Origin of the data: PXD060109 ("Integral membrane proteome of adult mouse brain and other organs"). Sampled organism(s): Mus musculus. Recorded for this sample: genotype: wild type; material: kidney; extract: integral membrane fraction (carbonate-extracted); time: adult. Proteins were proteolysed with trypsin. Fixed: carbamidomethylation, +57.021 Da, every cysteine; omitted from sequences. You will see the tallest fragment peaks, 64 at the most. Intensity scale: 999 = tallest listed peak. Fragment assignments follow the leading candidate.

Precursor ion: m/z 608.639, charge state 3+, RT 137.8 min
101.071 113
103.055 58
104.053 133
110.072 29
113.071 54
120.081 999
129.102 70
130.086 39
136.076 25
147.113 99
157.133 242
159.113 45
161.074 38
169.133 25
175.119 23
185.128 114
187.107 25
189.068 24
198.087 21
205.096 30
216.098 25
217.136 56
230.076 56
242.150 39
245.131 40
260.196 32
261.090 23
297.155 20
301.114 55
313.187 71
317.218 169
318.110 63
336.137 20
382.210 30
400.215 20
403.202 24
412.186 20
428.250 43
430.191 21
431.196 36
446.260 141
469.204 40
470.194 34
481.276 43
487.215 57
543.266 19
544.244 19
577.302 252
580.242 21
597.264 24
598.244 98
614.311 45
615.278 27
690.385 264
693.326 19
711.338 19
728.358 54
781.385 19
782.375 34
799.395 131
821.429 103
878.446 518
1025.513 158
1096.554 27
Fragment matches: 101.071 is imm Q, 104.053 is imm M, 120.081 is imm F, 129.102 is y1-H2O, 130.086 is y1-NH3, 147.113 is y1, 157.133 is a2, 159.113 is y3 2+, 161.074 is int(GM-CO), 185.128 is b2, 187.107 is int(SV), 189.068 is int(GM), 198.087 is int(QS-H2O), 205.096 is int(FG), 216.098 is int(QS), 217.136 is int(ML-CO), 230.076 is int(DN), 242.150 is int(LQ), 245.131 is int(ML), 260.196 is y2, 261.090 is int(ME), 301.114 is int(DNA), 313.187 is b3, 317.218 is y3, 318.110 is int(MEG), 336.137 is int(FGM), 382.210 is b4-H2O, 400.215 is b4, 428.250 is y4-H2O, 430.191 is int(QSVD), 431.196 is int(LMEG), 446.260 is y4, 481.276 is b5-H2O, 577.302 is y5, 614.311 is b6, 690.385 is y6, 728.358 is b7, 781.385 is b8-H2O, 799.395 is b8, 821.429 is y7, 878.446 is y8, 1025.513 is y9, 1096.554 is y10
Possible peptides:
  ALQSVDNAFGMLMEGLK [99%]
Calculated monoisotopic mass: 1822.8957 Da | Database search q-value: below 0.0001 | Source protein: Ectonucleotide pyrophosphatase/phosphodiesterase family member 3 (Enpp3, Q6DYE8) | Location: 341-357 | Neutral mass: 1822.895 Da